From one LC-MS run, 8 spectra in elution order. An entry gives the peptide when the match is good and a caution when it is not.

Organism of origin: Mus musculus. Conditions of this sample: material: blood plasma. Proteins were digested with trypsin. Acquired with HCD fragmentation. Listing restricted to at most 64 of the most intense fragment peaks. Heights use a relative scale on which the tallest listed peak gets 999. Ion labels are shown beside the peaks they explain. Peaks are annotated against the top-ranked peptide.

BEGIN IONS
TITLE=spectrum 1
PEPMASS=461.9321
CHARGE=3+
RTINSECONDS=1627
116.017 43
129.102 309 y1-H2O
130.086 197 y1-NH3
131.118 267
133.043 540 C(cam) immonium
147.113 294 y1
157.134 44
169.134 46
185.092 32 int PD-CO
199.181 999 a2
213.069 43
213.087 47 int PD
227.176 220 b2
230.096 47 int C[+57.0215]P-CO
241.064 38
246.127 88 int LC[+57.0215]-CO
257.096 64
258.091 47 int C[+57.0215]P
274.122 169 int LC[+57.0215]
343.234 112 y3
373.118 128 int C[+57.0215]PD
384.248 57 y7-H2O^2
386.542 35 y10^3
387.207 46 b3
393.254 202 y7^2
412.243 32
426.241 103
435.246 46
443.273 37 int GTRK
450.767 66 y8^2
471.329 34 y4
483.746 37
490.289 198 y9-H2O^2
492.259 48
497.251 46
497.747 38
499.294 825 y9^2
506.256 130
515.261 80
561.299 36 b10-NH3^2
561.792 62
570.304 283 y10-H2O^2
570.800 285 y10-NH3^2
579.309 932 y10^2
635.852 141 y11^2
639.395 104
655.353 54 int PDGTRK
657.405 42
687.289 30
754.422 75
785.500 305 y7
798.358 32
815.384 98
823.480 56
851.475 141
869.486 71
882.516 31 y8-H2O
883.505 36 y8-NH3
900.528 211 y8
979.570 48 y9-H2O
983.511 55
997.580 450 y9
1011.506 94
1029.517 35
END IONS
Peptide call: LLC[+57.0215]PDGTRKPVK, almost certain, 99%

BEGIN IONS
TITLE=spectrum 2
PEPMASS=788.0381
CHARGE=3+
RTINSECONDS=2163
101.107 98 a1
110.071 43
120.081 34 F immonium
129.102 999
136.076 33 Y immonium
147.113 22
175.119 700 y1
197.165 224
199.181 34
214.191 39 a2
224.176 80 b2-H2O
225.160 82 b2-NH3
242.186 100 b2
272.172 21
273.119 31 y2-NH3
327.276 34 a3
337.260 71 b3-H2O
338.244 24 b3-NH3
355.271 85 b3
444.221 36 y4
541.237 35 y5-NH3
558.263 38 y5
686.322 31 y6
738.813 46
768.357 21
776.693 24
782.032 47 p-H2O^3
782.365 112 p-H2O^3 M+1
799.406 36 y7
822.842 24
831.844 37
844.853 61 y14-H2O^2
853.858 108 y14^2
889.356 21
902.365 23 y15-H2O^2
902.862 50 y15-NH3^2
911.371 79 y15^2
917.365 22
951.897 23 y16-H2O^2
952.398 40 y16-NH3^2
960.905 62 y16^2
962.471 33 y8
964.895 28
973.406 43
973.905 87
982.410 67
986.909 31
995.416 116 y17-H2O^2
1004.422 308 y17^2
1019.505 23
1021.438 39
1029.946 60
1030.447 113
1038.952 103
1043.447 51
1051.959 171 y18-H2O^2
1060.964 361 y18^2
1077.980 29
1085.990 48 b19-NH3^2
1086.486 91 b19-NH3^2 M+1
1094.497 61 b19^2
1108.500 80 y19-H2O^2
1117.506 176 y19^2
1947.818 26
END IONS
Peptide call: KLISVDTEQSNFYLQNGPDR with a calcium ion in place of two protons (+37.947 Da); the site is not settled, highly likely, 90%

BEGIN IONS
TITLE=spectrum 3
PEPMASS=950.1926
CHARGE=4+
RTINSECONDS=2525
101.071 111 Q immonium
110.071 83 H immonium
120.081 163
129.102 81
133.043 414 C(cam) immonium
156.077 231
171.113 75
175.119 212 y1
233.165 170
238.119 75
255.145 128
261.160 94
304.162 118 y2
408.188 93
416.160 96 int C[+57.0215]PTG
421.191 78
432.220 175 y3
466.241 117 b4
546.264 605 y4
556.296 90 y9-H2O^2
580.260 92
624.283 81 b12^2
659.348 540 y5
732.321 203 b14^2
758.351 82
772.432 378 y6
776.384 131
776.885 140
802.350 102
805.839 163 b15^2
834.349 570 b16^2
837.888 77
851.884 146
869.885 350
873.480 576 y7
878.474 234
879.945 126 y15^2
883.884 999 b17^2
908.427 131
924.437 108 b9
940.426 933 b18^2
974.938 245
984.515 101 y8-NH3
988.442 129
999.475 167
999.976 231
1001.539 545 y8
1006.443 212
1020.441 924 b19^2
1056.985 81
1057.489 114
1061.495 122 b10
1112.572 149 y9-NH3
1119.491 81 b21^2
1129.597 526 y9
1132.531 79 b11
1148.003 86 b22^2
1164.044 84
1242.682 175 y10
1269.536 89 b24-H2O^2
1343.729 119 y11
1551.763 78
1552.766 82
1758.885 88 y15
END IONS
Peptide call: RPPDAGGC[+57.0215]LHADTDM[+15.9949]GVLC[+57.0215]PTGC[+57.0215]TLQQTLLNQER, almost certain, 99%

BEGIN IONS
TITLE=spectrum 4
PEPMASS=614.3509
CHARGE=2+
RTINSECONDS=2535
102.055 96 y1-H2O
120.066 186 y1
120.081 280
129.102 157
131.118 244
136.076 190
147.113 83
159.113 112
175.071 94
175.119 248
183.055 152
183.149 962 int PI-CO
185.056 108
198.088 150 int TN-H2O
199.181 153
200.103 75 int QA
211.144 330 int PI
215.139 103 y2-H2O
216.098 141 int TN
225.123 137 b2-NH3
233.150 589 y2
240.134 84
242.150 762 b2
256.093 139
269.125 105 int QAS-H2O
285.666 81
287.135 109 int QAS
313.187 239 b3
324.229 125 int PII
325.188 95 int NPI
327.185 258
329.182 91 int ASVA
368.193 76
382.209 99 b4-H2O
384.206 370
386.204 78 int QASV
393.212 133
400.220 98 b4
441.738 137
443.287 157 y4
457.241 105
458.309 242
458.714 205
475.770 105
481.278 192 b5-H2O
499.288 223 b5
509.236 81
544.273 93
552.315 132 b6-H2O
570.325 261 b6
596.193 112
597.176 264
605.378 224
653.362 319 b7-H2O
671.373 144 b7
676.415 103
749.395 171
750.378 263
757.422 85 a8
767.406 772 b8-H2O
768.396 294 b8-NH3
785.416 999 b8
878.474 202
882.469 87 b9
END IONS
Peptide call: IQASVATNPIIT, almost certain, 99%

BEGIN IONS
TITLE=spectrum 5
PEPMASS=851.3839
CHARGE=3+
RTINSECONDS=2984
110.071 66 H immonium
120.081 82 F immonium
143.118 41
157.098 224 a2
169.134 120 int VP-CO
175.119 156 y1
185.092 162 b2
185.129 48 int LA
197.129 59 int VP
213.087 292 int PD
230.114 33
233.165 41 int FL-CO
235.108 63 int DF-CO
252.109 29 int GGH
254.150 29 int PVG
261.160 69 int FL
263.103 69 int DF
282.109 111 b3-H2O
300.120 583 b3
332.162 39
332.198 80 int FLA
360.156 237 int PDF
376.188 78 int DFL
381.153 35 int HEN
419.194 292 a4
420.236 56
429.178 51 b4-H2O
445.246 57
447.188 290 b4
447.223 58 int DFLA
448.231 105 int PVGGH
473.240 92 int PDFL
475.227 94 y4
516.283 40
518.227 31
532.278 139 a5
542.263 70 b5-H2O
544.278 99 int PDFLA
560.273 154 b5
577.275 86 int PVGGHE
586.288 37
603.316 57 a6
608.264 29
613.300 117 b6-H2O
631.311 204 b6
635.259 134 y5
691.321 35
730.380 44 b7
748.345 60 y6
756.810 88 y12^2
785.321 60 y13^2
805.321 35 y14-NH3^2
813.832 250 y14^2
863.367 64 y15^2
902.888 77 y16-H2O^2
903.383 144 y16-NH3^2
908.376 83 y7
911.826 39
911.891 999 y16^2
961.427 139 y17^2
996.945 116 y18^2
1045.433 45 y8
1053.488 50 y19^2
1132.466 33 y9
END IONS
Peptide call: SPDFLAVPVGGHENSHC[+57.0215]IC[+57.0215]GNER, almost certain, 99%

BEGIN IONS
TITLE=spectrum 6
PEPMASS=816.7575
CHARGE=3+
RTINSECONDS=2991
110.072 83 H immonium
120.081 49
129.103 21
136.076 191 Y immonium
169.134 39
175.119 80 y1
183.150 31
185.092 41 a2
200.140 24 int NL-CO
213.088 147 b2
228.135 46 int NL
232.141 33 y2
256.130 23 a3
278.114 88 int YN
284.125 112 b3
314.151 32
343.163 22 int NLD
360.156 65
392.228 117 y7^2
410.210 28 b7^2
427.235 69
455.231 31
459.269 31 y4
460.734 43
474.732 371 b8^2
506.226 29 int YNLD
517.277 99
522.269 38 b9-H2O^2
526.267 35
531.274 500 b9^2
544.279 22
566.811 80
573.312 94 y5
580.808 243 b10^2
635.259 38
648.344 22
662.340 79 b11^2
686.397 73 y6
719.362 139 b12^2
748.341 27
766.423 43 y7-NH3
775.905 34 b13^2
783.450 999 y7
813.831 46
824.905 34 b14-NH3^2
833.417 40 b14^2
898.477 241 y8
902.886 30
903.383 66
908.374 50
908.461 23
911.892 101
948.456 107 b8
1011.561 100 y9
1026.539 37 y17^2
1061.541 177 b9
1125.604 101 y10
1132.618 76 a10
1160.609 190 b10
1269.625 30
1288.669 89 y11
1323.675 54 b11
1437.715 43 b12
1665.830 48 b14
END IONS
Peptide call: [+26.0157]-EGAIHREELVYNLDPLNNLGR, highly likely, 85%

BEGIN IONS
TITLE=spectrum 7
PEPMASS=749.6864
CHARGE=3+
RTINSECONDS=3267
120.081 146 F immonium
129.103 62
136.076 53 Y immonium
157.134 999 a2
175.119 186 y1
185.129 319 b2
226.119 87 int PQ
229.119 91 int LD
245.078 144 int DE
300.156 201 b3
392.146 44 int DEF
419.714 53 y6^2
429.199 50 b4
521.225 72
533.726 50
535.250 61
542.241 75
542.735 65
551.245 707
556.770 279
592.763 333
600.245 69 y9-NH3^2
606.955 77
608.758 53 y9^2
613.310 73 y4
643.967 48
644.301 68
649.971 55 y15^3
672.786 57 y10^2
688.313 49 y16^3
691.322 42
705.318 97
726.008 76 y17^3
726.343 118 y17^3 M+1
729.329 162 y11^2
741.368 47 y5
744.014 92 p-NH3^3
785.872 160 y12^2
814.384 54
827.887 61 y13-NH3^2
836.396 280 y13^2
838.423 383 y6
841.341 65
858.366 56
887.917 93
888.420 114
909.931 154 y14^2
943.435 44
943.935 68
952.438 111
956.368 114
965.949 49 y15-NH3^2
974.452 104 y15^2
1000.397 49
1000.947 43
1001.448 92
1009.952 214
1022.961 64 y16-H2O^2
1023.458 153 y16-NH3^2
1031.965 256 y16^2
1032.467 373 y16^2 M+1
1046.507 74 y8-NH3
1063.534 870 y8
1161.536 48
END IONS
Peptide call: ALDEFTIIQDPQPQYQFR, carrying a potassium ion in place of a proton (+37.956 Da) at an undetermined site, highly likely, 90%

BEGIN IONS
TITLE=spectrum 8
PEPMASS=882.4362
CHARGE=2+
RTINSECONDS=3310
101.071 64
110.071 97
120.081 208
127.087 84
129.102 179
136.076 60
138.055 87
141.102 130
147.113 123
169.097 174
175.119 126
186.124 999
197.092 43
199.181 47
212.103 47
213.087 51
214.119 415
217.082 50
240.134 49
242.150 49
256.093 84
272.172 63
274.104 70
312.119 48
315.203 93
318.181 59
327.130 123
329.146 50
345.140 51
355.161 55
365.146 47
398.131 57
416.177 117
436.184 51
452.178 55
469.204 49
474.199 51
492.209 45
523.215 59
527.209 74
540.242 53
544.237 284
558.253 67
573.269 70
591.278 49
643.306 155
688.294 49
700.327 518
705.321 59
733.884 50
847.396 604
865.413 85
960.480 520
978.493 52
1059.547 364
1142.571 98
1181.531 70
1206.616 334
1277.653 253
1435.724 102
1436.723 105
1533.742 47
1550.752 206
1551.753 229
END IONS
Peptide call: not identified